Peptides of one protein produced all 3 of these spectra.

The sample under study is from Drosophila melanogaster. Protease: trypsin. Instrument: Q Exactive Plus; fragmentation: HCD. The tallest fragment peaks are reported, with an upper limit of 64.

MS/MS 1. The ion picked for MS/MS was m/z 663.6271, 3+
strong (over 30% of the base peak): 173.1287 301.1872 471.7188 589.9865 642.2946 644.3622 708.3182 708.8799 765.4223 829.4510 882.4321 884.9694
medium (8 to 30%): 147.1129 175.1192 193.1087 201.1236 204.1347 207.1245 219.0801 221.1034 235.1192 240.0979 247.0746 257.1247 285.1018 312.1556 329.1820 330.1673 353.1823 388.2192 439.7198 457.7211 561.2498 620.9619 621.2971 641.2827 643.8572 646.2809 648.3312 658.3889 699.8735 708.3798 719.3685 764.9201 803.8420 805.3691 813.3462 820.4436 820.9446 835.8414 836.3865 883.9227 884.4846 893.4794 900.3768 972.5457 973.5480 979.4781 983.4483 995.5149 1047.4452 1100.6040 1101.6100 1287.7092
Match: HM[Oxidation]YLFPHFSDM[Oxidation]YSPGK (confidence 0.99)
Identified fragments: 147.1129: y1 | 204.1347: y2 | 301.1872: y3 | 388.2192: y4 | 813.3462: y7 | 900.3768: y8 | 1047.4452: y9 | 641.2827: y11(2+) | 285.1018: b2 | 561.2498: b4 | 708.3182: b5 | 805.3691: b6 | 471.7188: b7(2+) | 646.2809: b10(2+) | 983.4483: y9-CH4SO | 221.1034: b2-CH4SO | 835.8414: b13-H2O(2+) | 642.2946: parent-CH4SO(3+)
Another precursor seems to contribute: SLQQLESVQGEKQELLR [z=3] - 175.1192: y1 | 201.1236: b2 | 329.1820: b3 | 658.3889: y5 | 972.5457: y8 | 1100.6040: y9

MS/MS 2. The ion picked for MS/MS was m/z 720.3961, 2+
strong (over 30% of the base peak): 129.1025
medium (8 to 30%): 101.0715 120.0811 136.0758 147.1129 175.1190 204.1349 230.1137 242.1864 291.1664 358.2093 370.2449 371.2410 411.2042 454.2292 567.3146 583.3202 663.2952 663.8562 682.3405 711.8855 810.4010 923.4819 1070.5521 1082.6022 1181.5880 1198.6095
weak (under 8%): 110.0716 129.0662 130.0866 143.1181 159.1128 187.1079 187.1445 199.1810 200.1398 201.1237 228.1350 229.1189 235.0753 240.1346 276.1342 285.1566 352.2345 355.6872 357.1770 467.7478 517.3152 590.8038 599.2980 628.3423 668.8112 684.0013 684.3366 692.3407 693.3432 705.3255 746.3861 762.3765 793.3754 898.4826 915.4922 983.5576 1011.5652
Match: LKQFLQDLYSGK (confidence 0.99)
Identified fragments: 147.1129: y1 | 204.1349: y2 | 291.1664: y3 | 454.2292: y4 | 567.3146: y5 | 682.3405: y6 | 810.4010: y7 | 923.4819: y8 | 1070.5521: y9 | 1198.6095: y10 | 663.8562: y11(2+) | 242.1864: b2 | 370.2449: b3 | 517.3152: b4 | 129.1025: y1-H2O | 130.0866: y1-NH3 | 187.1079: y2-NH3 | 793.3754: y7-NH3 | 1181.5880: y10-NH3 | 590.8038: y10-H2O(2+) | 352.2345: b3-H2O | 711.8855: parent-NH3(2+) | 201.1237: internal DL-CO | 229.1189: internal DL | 276.1342: internal QF | 357.1770: internal LQD | 101.0715: immonium Q | 120.0811: immonium F | 136.0758: immonium Y

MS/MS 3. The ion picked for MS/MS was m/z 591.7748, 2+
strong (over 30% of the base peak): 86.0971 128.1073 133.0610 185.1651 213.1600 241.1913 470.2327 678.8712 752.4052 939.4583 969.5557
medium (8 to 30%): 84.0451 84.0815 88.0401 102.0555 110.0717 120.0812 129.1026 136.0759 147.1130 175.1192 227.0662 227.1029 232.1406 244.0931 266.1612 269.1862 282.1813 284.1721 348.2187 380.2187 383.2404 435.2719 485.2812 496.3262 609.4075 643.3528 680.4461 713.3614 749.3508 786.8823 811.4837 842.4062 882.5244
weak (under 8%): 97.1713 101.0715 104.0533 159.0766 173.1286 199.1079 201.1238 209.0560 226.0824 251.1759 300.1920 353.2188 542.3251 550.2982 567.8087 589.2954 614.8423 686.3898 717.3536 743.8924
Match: DQPEYDIFR (confidence 0.99)
Identified fragments: 175.1192: y1 | 435.2719: y3 | 550.2982: y4 | 713.3614: y5 | 842.4062: y6 | 939.4583: y7 | 470.2327: y7(2+) | 244.0931: b2 | 226.0824: b2-H2O | 227.0662: b2-NH3 | 88.0401: a1 | 84.0451: immonium E-H2O | 86.0971: immonium L/I | 101.0715: immonium Q | 102.0555: immonium E | 120.0812: immonium F | 136.0759: immonium Y
Another precursor seems to contribute: VLSAMAIIVHK [z=2] - 147.1130: y1 | 213.1600: b2 | 284.1721: y2 | 300.1920: b3 | 383.2404: y3 | 496.3262: y4 | 609.4075: y5 | 680.4461: y6 | 686.3898: b7 | 811.4837: y7 | 882.5244: y8 | 969.5557: y9

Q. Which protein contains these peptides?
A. Endoplasmic reticulum protein 44, isoform A (ERp44, Q95TL8).

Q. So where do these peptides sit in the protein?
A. DQPEYDIFR (175-183), HMYLFPHFSDMYSPGK (335-350), LKQFLQDLYSGK (351-362).

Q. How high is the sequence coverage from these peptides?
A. They cover 9% of the protein, 37 of its 412 residues.